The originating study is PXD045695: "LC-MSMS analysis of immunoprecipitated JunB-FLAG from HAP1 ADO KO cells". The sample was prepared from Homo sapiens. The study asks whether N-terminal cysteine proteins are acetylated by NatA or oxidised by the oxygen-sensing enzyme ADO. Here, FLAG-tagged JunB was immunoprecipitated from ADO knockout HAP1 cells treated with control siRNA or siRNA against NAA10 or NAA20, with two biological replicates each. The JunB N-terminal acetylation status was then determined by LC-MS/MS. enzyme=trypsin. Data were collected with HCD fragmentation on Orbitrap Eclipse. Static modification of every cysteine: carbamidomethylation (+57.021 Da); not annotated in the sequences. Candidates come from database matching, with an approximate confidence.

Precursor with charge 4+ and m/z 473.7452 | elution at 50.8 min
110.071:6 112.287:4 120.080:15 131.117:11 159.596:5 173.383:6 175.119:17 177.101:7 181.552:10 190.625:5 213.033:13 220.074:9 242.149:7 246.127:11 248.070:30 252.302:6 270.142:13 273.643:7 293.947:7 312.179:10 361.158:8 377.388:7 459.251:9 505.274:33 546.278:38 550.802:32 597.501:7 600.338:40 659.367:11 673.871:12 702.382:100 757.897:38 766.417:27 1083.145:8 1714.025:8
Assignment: SCLQGFVGREVLSFHR (99%)
Mods: only the fixed ones | Precursor error: -0.3 ppm | Share of listed intensity explained: 72% | Backbone bonds with an ion: 11 of 15 | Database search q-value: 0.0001 | Protein: Uncharacterized protein CXorf38 (CXorf38, Q8TB03) | Organism: Homo sapiens | Measured neutral mass: 1890.952 Da | Residues the ladder does not order: S1-C2, G8-V11
Ions assigned: 175.119 y1 | 312.179 y2 | 459.251 y3 | 546.278 y4 | 273.643 y4++ | 659.367 y5 | 550.802 y9++ | 600.338 y10++ | 673.871 y11++ | 702.382 y12++ | 766.417 y13++ | 248.070 b2 | 361.158 b3 | 757.897 y13-NH3++ | 220.074 a2 | 242.149 internal-LQ | 110.071 imm(H) | 120.080 imm(F)